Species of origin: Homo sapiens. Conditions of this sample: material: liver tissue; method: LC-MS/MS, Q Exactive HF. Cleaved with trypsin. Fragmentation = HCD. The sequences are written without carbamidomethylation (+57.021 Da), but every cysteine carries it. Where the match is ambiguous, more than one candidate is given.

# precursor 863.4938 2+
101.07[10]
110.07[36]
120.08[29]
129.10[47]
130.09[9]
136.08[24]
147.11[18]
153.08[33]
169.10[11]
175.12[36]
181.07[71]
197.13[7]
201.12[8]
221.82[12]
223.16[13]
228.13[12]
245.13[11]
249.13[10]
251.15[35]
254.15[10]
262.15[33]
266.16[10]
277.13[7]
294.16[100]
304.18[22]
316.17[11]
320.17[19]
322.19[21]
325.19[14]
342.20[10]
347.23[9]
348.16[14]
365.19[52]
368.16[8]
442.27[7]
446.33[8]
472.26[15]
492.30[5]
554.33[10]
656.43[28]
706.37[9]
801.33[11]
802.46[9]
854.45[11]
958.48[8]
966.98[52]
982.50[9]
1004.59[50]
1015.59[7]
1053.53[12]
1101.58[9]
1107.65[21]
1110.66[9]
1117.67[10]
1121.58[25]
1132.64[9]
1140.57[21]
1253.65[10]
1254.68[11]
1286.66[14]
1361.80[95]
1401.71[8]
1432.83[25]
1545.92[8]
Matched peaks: 147.11 = y1 +K | 347.23 = y3 +SL | 656.43 = y6 +PVI | 1004.59 = y9 +PNH | 1117.67 = y10 +L | 1361.80 = y12 +PF | 1432.83 = y13 +A | 1545.92 = y14 +L | 181.07 = b1 +(carb)-H | 294.16 = b2 +L | 365.19 = b3 +A | 129.10 = y1-H2O | 130.09 = y1-NH3 | 1053.53 = b9-NH3 | 153.08 = a1 | 266.16 = a2 | 169.10 = int AP | 197.13 = int PV | 201.12 = int IS | 245.13 = int PF | 316.17 = int APF | 325.19 = int LPN | 472.26 = int FLPN | 706.37 = int PFLPNH | 110.07 = H immonium | 120.08 = F immonium
Top hit: (carb)-HLAPFLPNHPVISLK
Assignment confidence: secure
Modifications: carbamylation on the N-terminus
Elemental formula: C82H128N22O19
Precursor error: +0.3 ppm
Explained intensity: 56%
Backbone bonds with an ion: 8 of 14
Organism: Homo sapiens
Order not shown by the fragments: P4-F5, P7-H9, P10-I12, S13-L14